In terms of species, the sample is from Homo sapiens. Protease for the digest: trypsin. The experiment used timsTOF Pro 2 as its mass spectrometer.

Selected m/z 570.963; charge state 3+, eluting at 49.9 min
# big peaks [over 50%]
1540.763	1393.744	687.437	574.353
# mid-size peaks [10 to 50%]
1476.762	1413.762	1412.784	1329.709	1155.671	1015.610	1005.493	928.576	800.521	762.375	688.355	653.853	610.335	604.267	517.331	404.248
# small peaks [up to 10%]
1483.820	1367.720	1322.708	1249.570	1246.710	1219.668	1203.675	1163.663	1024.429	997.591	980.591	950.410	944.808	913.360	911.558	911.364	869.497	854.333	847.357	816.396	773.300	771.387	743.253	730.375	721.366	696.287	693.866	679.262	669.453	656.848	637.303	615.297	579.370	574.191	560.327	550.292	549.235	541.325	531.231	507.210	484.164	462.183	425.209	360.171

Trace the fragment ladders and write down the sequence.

The 3+ precursor at m/z 570.963 corresponds to a neutral mass of 1709.867 Da.

y ladder, read from the C-terminal end, beginning with water plus a proton (19.018):
y(n) 404.248: +385.230 = unidentified residues
y(n) 517.331: +113.083 = L/I
y(n) 574.353: +57.022 = G
y(n) 687.437: +113.084 = L/I
y(n) 800.521: +113.084 = L/I
y(n) 928.576: +128.055 = Q
y(n) 1015.610: +87.034 = S
y(n) 1219.668: +204.058 = possibly C + T, or G + M(+15.99)
y(n) 1393.744: +174.076 = a gap consistent with S + S
y(n) 1540.763: +147.019 = M(+15.99)
Remainder from the last y ion to MH+: 170.11 = possibly A + V, or G + L/I

b fragments, read from the N-terminus, starting with one proton (1.007):
b(n) 549.235: +548.228 = unidentified residues
b(n) 911.364: +362.129 = unidentified residues
b(n) 1024.429: +113.065 = L/I

Across the two ladders, b 549.235 to the complement of y 1219.668: 57.02 = G
Across the two ladders, b 549.235 to the complement of y 1015.610: 147.04 = M(+15.99)

These steps get as far as [170.11 Da]M(+15.99)[174.076 Da]GM(+15.99)SQLLGL[385.230 Da], leaving the gaps open. L stands for leucine or isoleucine, which have the same mass.

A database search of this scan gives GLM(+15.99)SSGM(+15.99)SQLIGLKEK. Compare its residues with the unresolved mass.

- GL: calculated 170.106, observed 170.11
- SS: calculated 174.064, observed 174.076
- KEK: calculated 385.233, observed 385.230
Calculated mass 1709.869 Da; observed 1709.867 Da.

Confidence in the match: 99%
Annotated peaks:
404.248,y3
517.331,y4
549.235,b6
574.353,y5
610.335,y11 2+
653.853,y12 2+
687.437,y6
688.355,y13-H2O 2+
762.375,y14-NH3 2+
800.521,y7
847.357,b9-CH4SO
911.364,b9
911.558,y8-NH3
928.576,y8
997.591,y9-H2O
1015.610,y9
1024.429,b10
1155.671,y11-CH4SO
1219.668,y11
1393.744,y13
1476.762,y14-CH4SO
1540.763,y14